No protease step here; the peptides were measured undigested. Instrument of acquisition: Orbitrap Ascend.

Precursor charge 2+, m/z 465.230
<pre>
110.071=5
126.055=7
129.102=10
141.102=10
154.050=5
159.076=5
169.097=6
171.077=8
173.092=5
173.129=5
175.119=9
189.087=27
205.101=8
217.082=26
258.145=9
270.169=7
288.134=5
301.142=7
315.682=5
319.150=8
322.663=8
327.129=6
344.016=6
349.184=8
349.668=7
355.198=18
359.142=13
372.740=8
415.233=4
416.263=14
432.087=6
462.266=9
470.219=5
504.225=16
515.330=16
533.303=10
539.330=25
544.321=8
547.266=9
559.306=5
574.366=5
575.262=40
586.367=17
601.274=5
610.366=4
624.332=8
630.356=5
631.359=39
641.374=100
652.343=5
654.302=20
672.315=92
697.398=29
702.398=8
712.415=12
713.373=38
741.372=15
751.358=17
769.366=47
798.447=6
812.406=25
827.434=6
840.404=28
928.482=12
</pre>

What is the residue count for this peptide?
Length: 9 residues.

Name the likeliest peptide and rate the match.
SEMRAPPAA
How sure: 99%

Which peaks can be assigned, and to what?
189.087 [a2], 217.082 [b2], 258.145 [y3], 288.134 [b5^2+], 355.198 [y4], 504.225 [b4], 547.266 [a5], 575.262 [b5], 654.302 [b6-H2O], 672.315 [b6], 713.373 [y7], 741.372 [a7], 751.358 [b7-H2O], 769.366 [b7], 812.406 [a8], 840.404 [b8]

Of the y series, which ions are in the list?
y3, y4 and y7.

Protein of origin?
Nucleolar transcription factor 1 (UBTF, P17480), residues 546 to 554.